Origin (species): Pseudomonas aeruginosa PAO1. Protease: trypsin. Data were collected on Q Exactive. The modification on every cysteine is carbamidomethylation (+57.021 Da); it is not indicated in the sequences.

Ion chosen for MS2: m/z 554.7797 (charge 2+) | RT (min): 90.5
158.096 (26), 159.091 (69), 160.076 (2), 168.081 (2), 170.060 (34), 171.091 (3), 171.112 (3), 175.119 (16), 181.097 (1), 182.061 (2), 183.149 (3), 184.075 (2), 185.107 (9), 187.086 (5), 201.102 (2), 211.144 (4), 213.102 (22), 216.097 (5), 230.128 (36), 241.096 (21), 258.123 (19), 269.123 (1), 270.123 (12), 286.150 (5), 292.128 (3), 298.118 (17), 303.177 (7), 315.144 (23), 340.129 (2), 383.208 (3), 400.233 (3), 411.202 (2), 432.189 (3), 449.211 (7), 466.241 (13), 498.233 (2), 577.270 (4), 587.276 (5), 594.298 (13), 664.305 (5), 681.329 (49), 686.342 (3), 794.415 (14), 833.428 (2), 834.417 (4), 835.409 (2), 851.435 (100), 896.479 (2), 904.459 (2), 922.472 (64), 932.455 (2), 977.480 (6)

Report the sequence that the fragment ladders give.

With m/z 554.7797 and charge 2+, the precursor has a neutral mass of 1107.545 Da.

The y ladder begins at 19.018 (water plus a proton) and is read from the C-terminus:
y1 175.119: +156.101 = R
y2 303.177: +128.058 = Q
y3 466.241: +163.064 = Y
y4 594.298: +128.057 = Q
y5 681.329: +87.031 = S
y6 794.415: +113.086 = L/I
y7 851.435: +57.020 = G
y8 922.472: +71.037 = A
How far from the last y ion to MH+? 186.08 = W

b series, N-terminal end first, starting from the mass of a proton (1.007):
b2 258.123: +257.116 = tentatively A + W, or E + Q, order unknown
b3 315.144: +57.021 = G

The matched peptide reads WAGLSQYQR and has a calculated mass of 1107.546 Da. The mass differences alone cannot distinguish L from I.

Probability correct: 0.99
Ions assigned: y1 (175.12), y2 (303.18), y3 (466.24), y4 (594.30), y5 (681.33), y6 (794.42), y7 (851.44), y8 (922.47), b2 (258.12), b3 (315.14), y2-NH3 (286.15), y3-NH3 (449.21), y4-NH3 (577.27), y5-NH3 (664.31), y7-H2O (833.43), y7-NH3 (834.42), y8-H2O (904.46), a2 (230.13), int GL (171.11), int SQ (216.10), int QY (292.13), immonium W (159.09)